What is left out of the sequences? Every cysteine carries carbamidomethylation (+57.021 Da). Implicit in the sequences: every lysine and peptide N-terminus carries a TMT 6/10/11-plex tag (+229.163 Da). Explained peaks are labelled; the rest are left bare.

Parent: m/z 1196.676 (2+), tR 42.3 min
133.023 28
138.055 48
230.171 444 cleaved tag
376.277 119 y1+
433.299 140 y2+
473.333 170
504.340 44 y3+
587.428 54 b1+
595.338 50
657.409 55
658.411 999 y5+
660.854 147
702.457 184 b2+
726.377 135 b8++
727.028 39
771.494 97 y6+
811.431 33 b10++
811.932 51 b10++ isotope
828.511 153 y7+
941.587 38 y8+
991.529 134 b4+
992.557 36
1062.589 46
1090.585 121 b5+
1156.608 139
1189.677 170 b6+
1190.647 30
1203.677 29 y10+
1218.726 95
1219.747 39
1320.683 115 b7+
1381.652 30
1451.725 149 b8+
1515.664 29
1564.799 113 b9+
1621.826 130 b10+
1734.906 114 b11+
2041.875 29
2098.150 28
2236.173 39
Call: KDCEVVMMIGLPGAGK
Assignment confidence: 99%
Theoretical neutral mass: 2391.3297 Da
Explained intensity: 77%
Backbone bonds with an ion: 13 of 15
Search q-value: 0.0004
From protein: Heterogeneous nuclear ribonucleoprotein U (HNRNPU, Q00839)
Observed mass: 2391.337 Da

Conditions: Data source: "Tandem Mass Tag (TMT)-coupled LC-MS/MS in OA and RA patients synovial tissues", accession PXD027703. Sampled organism(s): Homo sapiens. The sample: run type: fraction series; material: synovial tissue; mixed groups: rheumatoid arthritis pools and osteoarthritis pools; extract: high pH reversed-phase peptide fraction. Protein digestion was performed with trypsin. MS instrument: Q Exactive | fragmentation: HCD.